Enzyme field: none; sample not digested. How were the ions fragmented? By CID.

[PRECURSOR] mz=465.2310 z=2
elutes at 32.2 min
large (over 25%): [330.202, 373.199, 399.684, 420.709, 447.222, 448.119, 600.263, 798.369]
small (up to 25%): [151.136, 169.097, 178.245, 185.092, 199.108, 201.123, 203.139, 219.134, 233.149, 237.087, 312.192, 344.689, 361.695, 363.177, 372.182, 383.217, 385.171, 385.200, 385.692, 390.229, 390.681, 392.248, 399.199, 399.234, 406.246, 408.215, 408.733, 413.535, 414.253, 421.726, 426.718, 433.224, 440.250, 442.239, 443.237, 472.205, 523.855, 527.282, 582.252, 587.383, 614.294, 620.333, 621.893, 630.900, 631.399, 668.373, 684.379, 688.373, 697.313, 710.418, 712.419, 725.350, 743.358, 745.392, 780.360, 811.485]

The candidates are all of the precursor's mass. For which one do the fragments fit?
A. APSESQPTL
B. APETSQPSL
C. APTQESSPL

Answer: A
Ion types: b and y; matched: 8 for A, 3 for B and 2 for C.

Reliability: 0.99
Ion assignments: 233.149 y(2); 330.202 y(3); 169.097 b(2); 385.171 b(4); 472.205 b(5); 600.263 b(6); 697.313 b(7); 798.369 b(8); 312.192 y(3)-H2O; 440.250 y(4)-H2O; 527.282 y(5)-H2O; 743.358 y(7)-H2O; 582.252 b(6)-H2O; 185.092 internal-PS; 199.108 internal-PT